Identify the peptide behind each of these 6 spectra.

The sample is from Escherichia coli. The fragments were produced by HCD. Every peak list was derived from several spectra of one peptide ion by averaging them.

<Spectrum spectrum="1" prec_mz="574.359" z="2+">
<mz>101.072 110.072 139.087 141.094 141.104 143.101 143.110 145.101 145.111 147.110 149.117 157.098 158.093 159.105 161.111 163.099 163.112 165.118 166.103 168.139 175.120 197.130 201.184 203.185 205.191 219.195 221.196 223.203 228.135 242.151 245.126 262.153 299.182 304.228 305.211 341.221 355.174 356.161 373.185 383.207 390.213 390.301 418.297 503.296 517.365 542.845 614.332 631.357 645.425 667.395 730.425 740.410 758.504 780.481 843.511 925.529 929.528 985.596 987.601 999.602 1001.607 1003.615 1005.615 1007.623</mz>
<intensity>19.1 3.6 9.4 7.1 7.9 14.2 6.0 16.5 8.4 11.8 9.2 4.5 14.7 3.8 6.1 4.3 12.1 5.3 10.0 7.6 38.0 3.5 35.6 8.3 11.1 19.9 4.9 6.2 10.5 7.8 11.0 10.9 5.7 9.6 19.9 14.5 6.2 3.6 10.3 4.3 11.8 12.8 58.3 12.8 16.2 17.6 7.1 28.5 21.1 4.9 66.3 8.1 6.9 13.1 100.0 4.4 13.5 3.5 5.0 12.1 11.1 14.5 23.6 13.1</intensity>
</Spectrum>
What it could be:
  (+304.21)-IVQIQSR (near certain, 99%)
Peak assignments: y1 +R 175.120; y2 +S 262.153; y3 +Q 390.213; y4 +I 503.296; y5 +Q 631.357; y6 +V 730.425; b1 +(+304.21)-I 418.297; b2 +V 517.365; b3 +Q 645.425; b4 +I 758.504; y1-NH3 158.093; y2-NH3 245.126; y3-NH3 373.185; y5-NH3 614.332; a1 390.301; int(VQI) 341.221; imm Q 101.072; cleaved tag 305.211

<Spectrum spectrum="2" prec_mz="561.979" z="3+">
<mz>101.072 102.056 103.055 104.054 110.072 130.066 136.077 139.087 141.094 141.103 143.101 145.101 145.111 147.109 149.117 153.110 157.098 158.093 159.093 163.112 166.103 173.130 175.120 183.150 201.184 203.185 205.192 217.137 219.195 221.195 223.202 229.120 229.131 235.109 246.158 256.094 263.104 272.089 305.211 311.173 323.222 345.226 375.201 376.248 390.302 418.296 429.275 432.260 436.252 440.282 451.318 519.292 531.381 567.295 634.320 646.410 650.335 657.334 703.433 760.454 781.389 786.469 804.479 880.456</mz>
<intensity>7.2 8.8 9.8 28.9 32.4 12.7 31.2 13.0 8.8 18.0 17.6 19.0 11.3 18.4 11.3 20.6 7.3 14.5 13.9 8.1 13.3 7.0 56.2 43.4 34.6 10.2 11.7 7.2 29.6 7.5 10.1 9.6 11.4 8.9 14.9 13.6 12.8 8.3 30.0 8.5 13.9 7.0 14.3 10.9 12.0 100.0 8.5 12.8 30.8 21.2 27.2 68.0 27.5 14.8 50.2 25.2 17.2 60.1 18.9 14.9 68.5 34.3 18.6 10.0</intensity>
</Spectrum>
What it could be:
  (+304.21)-LIDGTVFDSSVAR (near certain, 99%)
Peak assignments: y1 +R 175.120; y2 +A 246.158; y3 +V 345.226; y4 +S 432.260; y5 +S 519.292; y6 +D 634.320; y7 +F 781.389; y8 +V 880.456; b1 +(+304.21)-L 418.296; b2 +I 531.381; b3 +D 646.410; b4 +G 703.433; b5 +T 804.479; y1-NH3 158.093; y2-NH3 229.131; b5-H2O 786.469; a1 390.302; int(ID) 229.120; int(FD-CO) 235.109; int(FD) 263.104; cleaved tag 305.211

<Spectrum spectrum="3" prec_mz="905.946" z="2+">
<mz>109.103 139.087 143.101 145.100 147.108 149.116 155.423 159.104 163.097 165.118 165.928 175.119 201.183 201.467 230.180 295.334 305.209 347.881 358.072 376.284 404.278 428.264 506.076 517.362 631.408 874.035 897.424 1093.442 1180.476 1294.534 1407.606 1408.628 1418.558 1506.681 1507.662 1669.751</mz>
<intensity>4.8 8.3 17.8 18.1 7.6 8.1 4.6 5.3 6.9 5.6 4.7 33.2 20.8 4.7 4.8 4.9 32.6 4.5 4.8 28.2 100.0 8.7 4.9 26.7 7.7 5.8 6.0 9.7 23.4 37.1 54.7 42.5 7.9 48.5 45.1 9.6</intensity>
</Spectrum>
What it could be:
  (+304.21)-VINSGQVC(+57.02)NC(+57.02)AER (very likely, 90%)
Peak assignments: y1 +R 175.119; y9 1093.442; y10 +S 1180.476; y11 +N 1294.534; y12 +I 1407.606; b1 +(+304.21)-V 404.278; b2 +I 517.362; b3 +N 631.408; a1 376.284; parent-NH3++ 897.424; cleaved tag 305.209; y12 13C 1408.628

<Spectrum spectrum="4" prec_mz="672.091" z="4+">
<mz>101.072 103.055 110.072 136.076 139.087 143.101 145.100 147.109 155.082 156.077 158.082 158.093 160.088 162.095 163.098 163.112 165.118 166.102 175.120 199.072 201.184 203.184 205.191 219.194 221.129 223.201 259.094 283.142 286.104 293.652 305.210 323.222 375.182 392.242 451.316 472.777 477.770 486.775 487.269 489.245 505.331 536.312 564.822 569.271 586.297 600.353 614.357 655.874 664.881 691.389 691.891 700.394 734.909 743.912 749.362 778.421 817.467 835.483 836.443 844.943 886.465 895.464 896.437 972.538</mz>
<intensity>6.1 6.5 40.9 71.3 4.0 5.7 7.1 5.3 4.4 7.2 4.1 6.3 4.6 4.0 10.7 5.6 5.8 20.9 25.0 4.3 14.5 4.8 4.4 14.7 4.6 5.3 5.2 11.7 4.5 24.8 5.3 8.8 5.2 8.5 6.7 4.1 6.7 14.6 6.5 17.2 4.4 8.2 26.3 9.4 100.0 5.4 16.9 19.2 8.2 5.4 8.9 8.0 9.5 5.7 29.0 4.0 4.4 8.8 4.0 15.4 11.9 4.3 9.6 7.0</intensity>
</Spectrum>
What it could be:
  (+304.21)-SIGATTHVGVTASSDTFYPGQER (near certain, 99%)
Peak assignments: y1 +R 175.120; y4 +GQE 489.245; y5 +P 586.297; y5++ 293.652; y6 +Y 749.362; y6++ 375.182; y7 +F 896.437; b1 +(+304.21)-S 392.242; b2 +I 505.331; b6 835.483; b7 +H 972.538; b7++ 486.775; b8++ +V 536.312; b9++ +G 564.822; b10++ +V 614.357; b11++ +T 664.881; b12++ +A 700.394; b13++ +S 743.912; b15++ +SD 844.943; b16++ +T 895.464; y1-NH3 158.093; y5-NH3 569.271; b6-H2O 817.467; b7-H2O++ 477.770; b11-H2O++ 655.874; b12-H2O++ 691.389; b13-H2O++ 734.909; b14-H2O++ 778.421; b16-H2O++ 886.465; int(PG) 155.082; int(PGQ) 283.142; imm Q 101.072; imm H 110.072; imm Y 136.076; cleaved tag 305.210; b7++ 13C 487.269; b12-H2O++ 13C 691.891

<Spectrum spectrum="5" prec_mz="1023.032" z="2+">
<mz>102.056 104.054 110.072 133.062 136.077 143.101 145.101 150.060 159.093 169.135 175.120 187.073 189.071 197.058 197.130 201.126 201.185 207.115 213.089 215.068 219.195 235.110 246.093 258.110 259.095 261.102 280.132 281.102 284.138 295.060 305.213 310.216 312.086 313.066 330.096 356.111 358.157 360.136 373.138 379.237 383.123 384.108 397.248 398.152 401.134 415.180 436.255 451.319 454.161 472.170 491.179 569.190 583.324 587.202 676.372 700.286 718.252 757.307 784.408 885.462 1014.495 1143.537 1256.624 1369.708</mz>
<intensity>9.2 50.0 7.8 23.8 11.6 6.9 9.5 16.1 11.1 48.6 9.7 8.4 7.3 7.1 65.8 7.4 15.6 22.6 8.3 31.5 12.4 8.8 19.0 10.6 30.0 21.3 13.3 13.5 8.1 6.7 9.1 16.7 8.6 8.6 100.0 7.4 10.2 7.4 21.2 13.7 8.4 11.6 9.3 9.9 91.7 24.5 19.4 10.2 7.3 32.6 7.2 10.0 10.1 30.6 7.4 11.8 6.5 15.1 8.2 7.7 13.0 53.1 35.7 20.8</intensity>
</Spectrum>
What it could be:
  (+304.21)-MFSNTEELLPVISFN (near certain, 99%)
Peak assignments: y1 +N 133.062; y2 +F 280.132; y6 676.372; b1 +(+304.21)-M 436.255; b2 +F 583.324; b4 +SN 784.408; b5 +T 885.462; b6 +E 1014.495; b7 +E 1143.537; b8 +L 1256.624; b9 +L 1369.708; int(LPV) 310.216; int(PVIS) 397.248; imm E 102.056; imm M 104.054; cleaved tag 305.213

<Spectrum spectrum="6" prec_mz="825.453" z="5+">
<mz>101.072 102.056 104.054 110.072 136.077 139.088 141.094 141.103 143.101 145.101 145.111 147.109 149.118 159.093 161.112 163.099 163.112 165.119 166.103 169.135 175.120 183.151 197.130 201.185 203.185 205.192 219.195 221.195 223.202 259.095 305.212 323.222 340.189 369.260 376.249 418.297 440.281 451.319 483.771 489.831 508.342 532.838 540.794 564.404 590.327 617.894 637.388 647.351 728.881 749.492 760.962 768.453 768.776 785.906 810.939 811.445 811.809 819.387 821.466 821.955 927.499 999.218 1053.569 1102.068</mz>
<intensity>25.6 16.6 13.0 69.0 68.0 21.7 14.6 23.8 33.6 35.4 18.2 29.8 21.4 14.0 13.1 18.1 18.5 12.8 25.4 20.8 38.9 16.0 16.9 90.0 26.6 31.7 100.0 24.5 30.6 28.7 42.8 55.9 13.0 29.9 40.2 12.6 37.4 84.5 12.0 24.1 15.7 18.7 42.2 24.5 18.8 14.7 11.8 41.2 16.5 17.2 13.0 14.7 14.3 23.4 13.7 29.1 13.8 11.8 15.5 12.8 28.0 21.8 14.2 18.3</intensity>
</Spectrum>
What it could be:
  (+304.21)-RGDYAVNVNYNVQNAGEK(+304.21)PLEISSFGQLK(+304.21) (very likely, 90%)
Peak assignments: y1 +K(+304.21) 451.319; y2 +L 564.404; y4 +GQ 749.492; b6++ 483.771; b7++ +N 540.794; b8++ +V 590.327; b9++ +N 647.351; b10++ +Y 728.881; b11++ +N 785.906; int(PLE) 340.189; imm Q 101.072; imm E 102.056; imm Y 136.077; cleaved tag 305.212